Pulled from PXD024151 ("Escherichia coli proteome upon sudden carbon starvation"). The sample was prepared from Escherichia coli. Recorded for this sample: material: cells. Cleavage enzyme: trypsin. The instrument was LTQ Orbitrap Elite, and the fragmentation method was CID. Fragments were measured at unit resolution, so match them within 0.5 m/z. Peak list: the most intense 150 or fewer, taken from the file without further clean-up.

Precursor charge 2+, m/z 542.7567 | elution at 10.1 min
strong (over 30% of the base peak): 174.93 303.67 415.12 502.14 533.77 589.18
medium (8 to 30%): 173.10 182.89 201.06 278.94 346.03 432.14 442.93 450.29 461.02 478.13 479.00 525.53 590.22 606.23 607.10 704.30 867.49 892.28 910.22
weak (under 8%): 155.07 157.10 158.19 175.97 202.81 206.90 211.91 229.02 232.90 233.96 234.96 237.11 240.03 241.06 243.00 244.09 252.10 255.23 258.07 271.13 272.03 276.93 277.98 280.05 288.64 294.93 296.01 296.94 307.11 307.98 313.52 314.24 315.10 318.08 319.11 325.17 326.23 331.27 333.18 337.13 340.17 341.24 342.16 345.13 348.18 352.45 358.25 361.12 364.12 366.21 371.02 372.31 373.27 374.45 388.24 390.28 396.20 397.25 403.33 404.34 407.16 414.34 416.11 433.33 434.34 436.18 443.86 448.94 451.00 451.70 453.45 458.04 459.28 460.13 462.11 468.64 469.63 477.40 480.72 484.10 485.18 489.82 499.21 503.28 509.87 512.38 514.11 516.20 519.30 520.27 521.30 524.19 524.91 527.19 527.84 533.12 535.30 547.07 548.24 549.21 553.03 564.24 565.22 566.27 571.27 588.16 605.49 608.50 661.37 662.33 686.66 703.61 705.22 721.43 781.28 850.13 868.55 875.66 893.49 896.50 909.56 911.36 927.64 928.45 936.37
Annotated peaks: 173.10 (a2); 174.93 (y1); 182.89 (b2-18); 201.06 (b2); 303.67 (y5^2); 346.03 (b3-18); 364.12 (b3); 415.12 (y3-17); 416.11 (y3-17 13C); 432.14 (y3); 433.33 (y3 13C); 442.93 (y7^2); 461.02 (b4-18); 462.11 (b4-18 13C); 478.13 (y8^2); 502.14 (y4-17); 503.28 (y4-17 13C); 533.77 (precursor-18^2); 588.16 (y5-18); 589.18 (y5-17); 590.22 (y5-17 13C); 606.23 (y5); 607.10 (y5 13C); 704.30 (y6-17); 705.22 (y6-17 13C); 892.28 (b8-18); 910.22 (b8); 911.36 (b8 13C)
Best match: EAYDSSTRR, 99%
Formula: C43H69N15O18 | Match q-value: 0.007 | Precursor neutral mass: 1083.499 Da